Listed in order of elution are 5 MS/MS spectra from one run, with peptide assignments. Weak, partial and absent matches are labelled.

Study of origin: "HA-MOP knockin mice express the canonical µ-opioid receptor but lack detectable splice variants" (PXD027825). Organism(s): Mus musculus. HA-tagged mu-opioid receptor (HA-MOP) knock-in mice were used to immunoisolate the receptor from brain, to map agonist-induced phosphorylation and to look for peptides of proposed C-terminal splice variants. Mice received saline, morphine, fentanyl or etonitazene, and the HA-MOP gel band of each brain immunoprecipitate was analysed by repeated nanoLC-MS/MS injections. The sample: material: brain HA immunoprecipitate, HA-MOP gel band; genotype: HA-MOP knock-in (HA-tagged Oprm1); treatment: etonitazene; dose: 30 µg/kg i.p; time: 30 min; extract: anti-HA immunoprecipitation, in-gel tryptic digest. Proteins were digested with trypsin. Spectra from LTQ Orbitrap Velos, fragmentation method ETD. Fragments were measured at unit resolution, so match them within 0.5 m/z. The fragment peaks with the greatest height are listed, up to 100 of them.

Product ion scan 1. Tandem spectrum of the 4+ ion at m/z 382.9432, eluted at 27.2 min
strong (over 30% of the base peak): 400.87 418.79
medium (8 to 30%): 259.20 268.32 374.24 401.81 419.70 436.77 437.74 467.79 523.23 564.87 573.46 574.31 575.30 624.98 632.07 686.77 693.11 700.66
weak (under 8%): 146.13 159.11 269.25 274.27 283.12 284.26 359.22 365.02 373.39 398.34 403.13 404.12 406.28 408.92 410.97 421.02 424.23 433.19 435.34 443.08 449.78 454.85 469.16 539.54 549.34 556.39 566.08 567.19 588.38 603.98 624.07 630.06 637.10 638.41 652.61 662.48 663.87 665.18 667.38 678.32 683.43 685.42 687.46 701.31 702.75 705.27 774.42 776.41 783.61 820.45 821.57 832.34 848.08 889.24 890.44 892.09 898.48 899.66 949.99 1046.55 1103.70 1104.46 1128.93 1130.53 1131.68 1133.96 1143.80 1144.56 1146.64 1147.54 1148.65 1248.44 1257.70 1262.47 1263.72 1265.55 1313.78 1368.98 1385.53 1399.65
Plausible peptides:
* AGHLTSVHSPEEHK (70%)
* another sequence or form (30%)
Fragment matches:
268.32 z2
693.11 z12++
146.13 c2
283.12 c3
683.43 c7
820.45 c8
632.07 c12++
700.66 c13++

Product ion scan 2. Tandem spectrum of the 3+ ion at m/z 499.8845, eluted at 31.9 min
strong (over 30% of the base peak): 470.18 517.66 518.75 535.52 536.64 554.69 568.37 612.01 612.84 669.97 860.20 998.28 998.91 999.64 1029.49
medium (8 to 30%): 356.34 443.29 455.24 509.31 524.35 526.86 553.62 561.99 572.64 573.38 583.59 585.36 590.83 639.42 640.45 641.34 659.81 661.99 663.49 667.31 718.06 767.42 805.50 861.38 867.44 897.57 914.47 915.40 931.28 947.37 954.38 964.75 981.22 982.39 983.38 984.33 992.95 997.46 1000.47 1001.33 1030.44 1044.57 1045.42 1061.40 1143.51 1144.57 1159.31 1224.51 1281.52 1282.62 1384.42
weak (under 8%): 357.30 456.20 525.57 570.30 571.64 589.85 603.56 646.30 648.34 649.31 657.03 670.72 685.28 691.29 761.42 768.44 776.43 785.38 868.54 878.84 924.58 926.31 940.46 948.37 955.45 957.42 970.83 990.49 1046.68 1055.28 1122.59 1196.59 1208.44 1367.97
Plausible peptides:
* SNHVLAQM[Oxidation]DHGDSA (99%)
Molecular formula: C59H92N20O24S; Precursor error: +0.2 ppm; Bonds covered: 9 of 13; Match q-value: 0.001; Protein match: RAS guanyl-releasing protein 1 (Rasgrp1, Q9Z1S3); Protein's organism: Mus musculus; Residues the ladder does not order: S1-H3, H10-G11, S13-A14
Fragment matches:
470.18 z5
860.20 z8
931.28 z9
1044.57 z10
1143.51 z11
455.24 c4
568.37 c5
639.42 c6
767.42 c7
914.47 c8
1029.49 c9
612.01 c11++
669.97 c12++

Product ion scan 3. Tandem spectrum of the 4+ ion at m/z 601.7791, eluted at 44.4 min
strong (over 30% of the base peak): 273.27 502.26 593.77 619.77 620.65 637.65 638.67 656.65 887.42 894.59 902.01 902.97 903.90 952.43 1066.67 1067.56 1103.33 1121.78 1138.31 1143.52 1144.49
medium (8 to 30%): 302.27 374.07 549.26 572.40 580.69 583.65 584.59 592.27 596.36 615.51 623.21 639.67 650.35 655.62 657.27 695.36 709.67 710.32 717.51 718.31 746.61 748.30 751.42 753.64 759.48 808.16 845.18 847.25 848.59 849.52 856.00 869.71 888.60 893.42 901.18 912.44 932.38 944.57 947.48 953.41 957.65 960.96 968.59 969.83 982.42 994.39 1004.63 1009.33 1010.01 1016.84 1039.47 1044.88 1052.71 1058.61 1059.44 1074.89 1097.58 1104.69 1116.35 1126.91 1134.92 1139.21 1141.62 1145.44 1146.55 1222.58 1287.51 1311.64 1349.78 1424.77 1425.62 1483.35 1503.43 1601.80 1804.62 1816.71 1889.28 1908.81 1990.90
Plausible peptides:
* M[Oxidation]HSHPSASNNSYATLGQSQTAAK (99%)
Molecular formula: C98H154N32O37S; Precursor error: -0.0 ppm; Bonds covered: 15 of 22; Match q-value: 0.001; Protein match: Protein shisa-6 (Shisa6, Q3UH99); Protein's organism: Mus musculus; Residues the ladder does not order: M1-H2, H4-P5, A7-N9, Y12-A13, L15-G16
Fragment matches:
273.27 z3
374.07 z4
502.26 z5
717.51 z7
887.42 z9
1222.58 z12
655.62 z13++
848.59 z17++
1009.33 z20++
1052.71 z21++
302.27 c2
623.21 c5
710.32 c6
982.42 c9
592.27 c11++
709.67 c13++
845.18 c16++
1816.71 c17
952.43 c18++
1138.31 c22++

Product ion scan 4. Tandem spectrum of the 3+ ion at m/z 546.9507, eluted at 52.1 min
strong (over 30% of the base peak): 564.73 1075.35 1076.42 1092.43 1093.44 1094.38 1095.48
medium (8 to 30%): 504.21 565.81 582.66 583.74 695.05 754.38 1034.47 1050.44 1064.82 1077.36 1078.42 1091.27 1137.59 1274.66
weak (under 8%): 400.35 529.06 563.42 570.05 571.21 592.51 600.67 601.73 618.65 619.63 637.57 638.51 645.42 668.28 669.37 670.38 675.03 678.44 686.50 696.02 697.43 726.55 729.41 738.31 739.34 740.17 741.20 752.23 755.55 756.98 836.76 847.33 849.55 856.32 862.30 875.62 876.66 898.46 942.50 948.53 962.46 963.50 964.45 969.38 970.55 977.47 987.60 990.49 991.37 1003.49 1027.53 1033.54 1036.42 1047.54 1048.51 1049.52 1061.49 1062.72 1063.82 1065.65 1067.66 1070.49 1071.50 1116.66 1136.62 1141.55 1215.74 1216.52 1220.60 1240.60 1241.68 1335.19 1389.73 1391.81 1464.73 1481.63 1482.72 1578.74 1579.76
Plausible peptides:
* M[Oxidation]SDHRPVLTAVSPGR (90%)
Molecular formula: C68H115N23O22S; Precursor error: -0.3 ppm; Bonds covered: 2 of 14; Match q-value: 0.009; Protein match: Double zinc ribbon and ankyrin repeat-containing protein 1 (Dzank1, Q8C008); Protein's organism: Mus musculus; Residues the ladder does not order: M1-S2, D3-H4, R5-R15
Fragment matches:
1136.62 z11
695.05 z13++
504.21 c4

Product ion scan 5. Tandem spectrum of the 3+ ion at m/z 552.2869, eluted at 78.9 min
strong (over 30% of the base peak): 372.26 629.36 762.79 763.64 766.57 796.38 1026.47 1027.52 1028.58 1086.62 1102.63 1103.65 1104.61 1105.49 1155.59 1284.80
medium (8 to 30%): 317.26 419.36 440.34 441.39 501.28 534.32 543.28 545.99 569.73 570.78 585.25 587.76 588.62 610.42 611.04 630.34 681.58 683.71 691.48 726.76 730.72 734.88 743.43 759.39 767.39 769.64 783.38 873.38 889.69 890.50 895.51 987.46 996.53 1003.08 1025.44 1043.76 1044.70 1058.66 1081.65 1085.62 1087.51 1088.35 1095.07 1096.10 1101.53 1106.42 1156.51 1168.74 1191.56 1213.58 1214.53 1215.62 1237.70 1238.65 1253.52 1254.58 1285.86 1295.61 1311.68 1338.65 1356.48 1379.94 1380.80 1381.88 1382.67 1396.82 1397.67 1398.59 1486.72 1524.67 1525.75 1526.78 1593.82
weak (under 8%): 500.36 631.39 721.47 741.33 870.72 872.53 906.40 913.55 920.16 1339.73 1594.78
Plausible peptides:
* AVSSGLPHM[Oxidation]IEELQK (99%)
Molecular formula: C71H119N19O24S; Precursor error: -0.4 ppm; Bonds covered: 10 of 14; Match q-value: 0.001; Protein match: Cullin-2 (Cul2, Q9D4H8); Protein's organism: Mus musculus; Residues the ladder does not order: A1-V2, S4-G5, L6-P7, L13-Q14
Fragment matches:
372.26 z3
501.28 z4
630.34 z5
743.43 z6
890.50 z7
1027.52 z8
1237.70 z10
691.48 z12++
734.88 z13++
419.36 c5
629.36 c7
766.57 c8
913.55 c9
1026.47 c10
1155.59 c11
1284.80 c12
1525.75 c14